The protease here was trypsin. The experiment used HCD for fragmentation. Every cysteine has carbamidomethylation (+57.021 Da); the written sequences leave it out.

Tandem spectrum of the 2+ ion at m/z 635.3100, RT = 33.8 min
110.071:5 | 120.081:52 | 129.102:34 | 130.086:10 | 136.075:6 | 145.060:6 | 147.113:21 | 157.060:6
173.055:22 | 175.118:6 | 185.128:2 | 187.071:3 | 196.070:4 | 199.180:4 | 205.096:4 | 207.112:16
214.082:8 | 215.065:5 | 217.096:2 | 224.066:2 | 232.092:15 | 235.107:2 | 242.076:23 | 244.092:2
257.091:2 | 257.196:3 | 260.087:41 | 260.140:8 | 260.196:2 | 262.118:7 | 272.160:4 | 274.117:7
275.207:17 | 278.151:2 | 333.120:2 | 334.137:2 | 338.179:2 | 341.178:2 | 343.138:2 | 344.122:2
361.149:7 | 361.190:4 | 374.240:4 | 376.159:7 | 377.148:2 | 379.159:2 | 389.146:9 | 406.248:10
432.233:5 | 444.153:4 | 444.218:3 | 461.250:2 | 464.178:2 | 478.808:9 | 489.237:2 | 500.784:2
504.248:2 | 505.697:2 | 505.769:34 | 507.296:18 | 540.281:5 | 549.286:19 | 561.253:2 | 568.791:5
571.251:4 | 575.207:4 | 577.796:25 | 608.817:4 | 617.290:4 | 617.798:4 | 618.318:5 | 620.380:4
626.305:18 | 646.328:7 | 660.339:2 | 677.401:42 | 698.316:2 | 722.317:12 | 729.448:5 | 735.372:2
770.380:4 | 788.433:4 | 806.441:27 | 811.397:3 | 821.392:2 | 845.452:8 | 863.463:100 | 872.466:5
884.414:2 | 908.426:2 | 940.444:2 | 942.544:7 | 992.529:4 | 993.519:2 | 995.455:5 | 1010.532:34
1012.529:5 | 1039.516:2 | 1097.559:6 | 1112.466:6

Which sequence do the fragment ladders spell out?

From precursor m/z 635.3100 and charge 2+, the neutral mass comes to 1268.605 Da.

y series, read from the C-terminus, beginning at water plus a proton (19.018):
y1 147.113: +128.095 = K
y2 275.207: +128.094 = K
y3 406.248: +131.041 = M
y4 507.296: +101.048 = T
y5 620.380: +113.084 = L/I
y6 677.401: +57.021 = G
y7 806.441: +129.040 = E
y8 863.463: +57.022 = G
y9 1010.532: +147.069 = F
y10 1097.559: +87.027 = S
Gap between the last y ion and the whole peptide (MH+): 172.05 = a gap (could be D + G, in either order)

b series, N-terminal end first, starting from the mass of a proton (1.007):
b2 173.055: +172.048 = a gap (could be D + G, in either order)
b3 260.087: +87.032 = S
b5 464.178: +204.091 = a gap (could be F + G, in either order)

Reading, N- to C-terminus: <gap 172.048>SFGEGLTMKK (unresolved stretches are given as masses). Any L could be I.

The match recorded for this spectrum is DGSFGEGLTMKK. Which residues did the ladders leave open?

The gap of 172.048 is DG, calculated 172.048.
Its calculated mass is 1268.607 Da, and the precursor gives 1268.605.

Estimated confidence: high, 99%
Annotated peaks:
imm. F: 120.081
y1-18: 129.102
y1-17: 130.086
a2: 145.060
y1: 147.113
b2: 173.055
internal GE: 187.071
internal FG: 205.096
internal SF-28: 207.112
internal SF-18: 217.096
a3: 232.092
internal SF: 235.107
b3-18: 242.076
internal GEG: 244.092
y2-18: 257.196
b3: 260.087
internal MK: 260.140
internal GLT: 272.160
y2: 275.207
internal FGE: 334.137
internal TMK: 361.190
b4-18: 389.146
y3: 406.248
y8^2: 432.233
b5: 464.178
y9^2: 505.769
y4: 507.296
y10-18^2: 540.281
y10^2: 549.286
y11-18^2: 568.791
b6-18: 575.207
y11^2: 577.796
y5: 620.380
parent-18^2: 626.305
y6: 677.401
y7-18: 788.433
y7: 806.441
y8-18: 845.452
y8: 863.463
y9-18: 992.529
y9: 1010.532
y10: 1097.559